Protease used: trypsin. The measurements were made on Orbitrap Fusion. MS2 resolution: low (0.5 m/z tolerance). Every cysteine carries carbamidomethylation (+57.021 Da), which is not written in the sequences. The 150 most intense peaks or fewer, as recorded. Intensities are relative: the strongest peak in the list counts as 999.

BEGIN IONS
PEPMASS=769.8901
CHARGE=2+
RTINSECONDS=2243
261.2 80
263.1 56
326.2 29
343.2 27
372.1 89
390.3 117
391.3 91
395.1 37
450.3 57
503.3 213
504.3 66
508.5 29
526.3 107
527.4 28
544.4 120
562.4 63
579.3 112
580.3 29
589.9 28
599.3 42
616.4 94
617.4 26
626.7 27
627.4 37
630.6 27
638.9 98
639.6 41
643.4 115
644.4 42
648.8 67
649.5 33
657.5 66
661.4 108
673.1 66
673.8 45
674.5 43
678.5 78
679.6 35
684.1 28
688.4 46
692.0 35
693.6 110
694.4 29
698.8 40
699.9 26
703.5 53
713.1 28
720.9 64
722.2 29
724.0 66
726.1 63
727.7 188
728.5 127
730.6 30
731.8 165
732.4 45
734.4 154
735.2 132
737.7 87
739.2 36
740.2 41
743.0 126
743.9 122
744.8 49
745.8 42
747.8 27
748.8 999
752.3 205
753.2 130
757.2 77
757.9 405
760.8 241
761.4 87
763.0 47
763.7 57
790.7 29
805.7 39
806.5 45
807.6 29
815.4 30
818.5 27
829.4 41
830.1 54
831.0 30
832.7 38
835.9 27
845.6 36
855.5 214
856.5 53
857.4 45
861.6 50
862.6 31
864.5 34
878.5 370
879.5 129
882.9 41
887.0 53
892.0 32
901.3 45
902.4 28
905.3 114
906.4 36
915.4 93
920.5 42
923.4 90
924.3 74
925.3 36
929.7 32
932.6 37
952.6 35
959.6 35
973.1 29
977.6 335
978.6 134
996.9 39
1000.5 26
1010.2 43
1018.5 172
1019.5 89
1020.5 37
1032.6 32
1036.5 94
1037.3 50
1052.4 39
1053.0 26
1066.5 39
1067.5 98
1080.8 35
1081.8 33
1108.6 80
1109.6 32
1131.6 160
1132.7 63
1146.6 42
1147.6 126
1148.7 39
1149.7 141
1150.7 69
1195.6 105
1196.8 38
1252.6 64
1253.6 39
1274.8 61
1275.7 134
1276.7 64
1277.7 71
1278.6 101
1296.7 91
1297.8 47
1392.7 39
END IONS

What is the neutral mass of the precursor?
Using (m/z − 1.00728) × 2, the mass is 1537.766 Da.

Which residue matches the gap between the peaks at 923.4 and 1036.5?
A difference of 113.1 is observed; it matches leucine or isoleucine (L/I), residue mass 113.1.

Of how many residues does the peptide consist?
13 amino acid residues.

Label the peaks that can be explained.
261.2 is y2 +NK; 390.3 is y3 +E; 503.3 is y4 +I; 616.4 is y5 +L; 878.5 is y7 +DF; 977.6 is y8 +V; 1108.6 is y9 +M; 1195.6 is y10 +S; 1296.7 is y11 +T; 562.4 is b5; 661.4 is b6 +V; 923.4 is b8 +DF; 1036.5 is b9 +L; 1149.7 is b10 +I; 1278.6 is b11 +E; 1392.7 is b12 +N; 959.6 is y8-H2O; 326.2 is b3-H2O; 544.4 is b5-H2O; 643.4 is b6-H2O; 1018.5 is b9-H2O; 1131.6 is b10-H2O; 760.8 is precursor-H2O^2; 504.3 is y4 isotope; 617.4 is y5 isotope; 644.4 is b6-H2O isotope; 879.5 is y7 isotope; 978.6 is y8 isotope; 1019.5 is b9-H2O isotope; 1037.3 is b9 isotope; 1109.6 is y9 isotope; 1132.7 is b10-H2O isotope; 1150.7 is b10 isotope; 1196.8 is y10 isotope; 1297.8 is y11 isotope

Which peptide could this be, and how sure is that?
ELTSMVDFLIENK (confidence 99%)

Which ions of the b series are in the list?
b5, b6, b8, b9, b10, b11 and b12.

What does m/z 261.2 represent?
m/z 261.2 represents y2, namely the last 2 residues (NK), charge 1+.

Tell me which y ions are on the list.
y2, y3, y4, y5, y7, y8, y9, y10 and y11.